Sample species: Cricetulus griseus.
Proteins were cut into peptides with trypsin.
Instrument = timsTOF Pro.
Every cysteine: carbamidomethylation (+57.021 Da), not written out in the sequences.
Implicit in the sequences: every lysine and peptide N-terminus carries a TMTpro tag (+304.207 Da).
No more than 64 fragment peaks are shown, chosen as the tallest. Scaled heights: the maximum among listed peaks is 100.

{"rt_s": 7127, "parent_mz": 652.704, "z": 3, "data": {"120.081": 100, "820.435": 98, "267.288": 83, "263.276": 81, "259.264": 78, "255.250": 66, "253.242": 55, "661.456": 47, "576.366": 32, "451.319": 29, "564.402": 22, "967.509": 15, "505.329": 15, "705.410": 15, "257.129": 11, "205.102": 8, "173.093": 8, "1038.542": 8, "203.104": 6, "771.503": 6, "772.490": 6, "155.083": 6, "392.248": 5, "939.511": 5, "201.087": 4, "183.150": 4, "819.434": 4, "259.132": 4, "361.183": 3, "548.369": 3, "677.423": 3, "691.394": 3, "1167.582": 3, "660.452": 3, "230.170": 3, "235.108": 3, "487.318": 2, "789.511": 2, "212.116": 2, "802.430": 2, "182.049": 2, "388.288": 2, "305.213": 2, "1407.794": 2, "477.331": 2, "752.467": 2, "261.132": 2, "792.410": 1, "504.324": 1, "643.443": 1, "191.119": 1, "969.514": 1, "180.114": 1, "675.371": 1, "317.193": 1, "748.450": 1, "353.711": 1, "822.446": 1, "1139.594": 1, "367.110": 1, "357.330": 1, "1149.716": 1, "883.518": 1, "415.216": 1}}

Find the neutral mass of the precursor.
It is 1955.090 Da, since (m/z − 1.00728) × 3 gives that value.

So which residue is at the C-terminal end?
K, that is, lysine.

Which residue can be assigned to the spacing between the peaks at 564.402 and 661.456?
The gap comes to 97.054. The residue that fits is proline (P), residue mass 97.053.

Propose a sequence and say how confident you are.
* SLAEDFAEQPIK [high, 99%]

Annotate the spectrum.
451.319 [y1 +K] | 564.402 [y2 +I] | 661.456 [y3 +P] | 789.511 [y4 +Q] | 392.248 [b1 +S] | 505.329 [b2 +L] | 576.366 [b3 +A] | 705.410 [b4 +E] | 820.435 [b5 +D] | 967.509 [b6 +F] | 1038.542 [b7 +A] | 1167.582 [b8 +E] | 643.443 [y3-H2O] | 771.503 [y4-H2O] | 772.490 [y4-NH3] | 487.318 [b2-H2O] | 802.430 [b5-H2O] | 477.331 [a2] | 548.369 [a3] | 939.511 [a6] | 1139.594 [a8] | 173.093 [AE-CO internal] | 201.087 [AE internal] | 120.081 [F immonium] | 305.213 [whole tag]

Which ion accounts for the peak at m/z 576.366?
m/z 576.366 represents b3, namely the first 3 residues (SLA), charge 1+.

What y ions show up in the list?
y1, y2, y3 and y4.

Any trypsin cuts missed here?
Missed sites: 0.